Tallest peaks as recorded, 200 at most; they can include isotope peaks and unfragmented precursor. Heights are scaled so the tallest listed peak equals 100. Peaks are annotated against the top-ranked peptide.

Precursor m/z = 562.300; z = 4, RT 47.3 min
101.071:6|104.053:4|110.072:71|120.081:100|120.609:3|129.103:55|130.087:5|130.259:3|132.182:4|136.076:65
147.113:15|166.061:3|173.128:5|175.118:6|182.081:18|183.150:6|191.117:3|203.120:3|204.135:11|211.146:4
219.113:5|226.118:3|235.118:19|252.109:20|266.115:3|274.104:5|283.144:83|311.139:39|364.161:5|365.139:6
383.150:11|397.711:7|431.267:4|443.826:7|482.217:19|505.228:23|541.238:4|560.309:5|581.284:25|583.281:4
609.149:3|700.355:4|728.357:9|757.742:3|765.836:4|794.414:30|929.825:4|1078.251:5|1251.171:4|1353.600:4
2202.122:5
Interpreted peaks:
m/z 147.11: y1
m/z 204.14: y2
m/z 431.27: y4
m/z 560.31: y5
m/z 794.41: y7
m/z 397.71: y7^2+
m/z 252.11: b2
m/z 383.15: b3
m/z 482.22: b4
m/z 581.28: b5
m/z 728.36: b6
m/z 129.10: y1-H2O
m/z 130.09: y1-NH3
m/z 365.14: b3-H2O
m/z 700.36: a6
m/z 183.15: internal PL-CO
m/z 211.15: internal PL
m/z 235.12: internal PH
m/z 274.10: internal DGT
m/z 364.16: internal PHE
m/z 101.07: imm. Q
m/z 104.05: imm. M
m/z 110.07: imm. H
m/z 120.08: imm. F
Best hit: HNMVVFPLKDGTIPHEVQGK, probability 0.99
Mods: none
Explained intensity: 58%
Bonds covered: 10 of 19
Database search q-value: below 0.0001
Order not fixed by the main ion series: H1-N2, P7-I13, P14-H15, V17-Q18

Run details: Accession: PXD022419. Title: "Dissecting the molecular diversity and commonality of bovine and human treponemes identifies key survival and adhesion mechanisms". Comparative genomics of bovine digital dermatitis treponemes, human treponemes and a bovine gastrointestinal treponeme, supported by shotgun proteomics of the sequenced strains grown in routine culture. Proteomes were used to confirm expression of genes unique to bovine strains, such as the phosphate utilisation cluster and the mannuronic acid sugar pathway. Recorded for this sample: material: cell pellet. Proteolysis was carried out with trypsin. Measured on Q Exactive.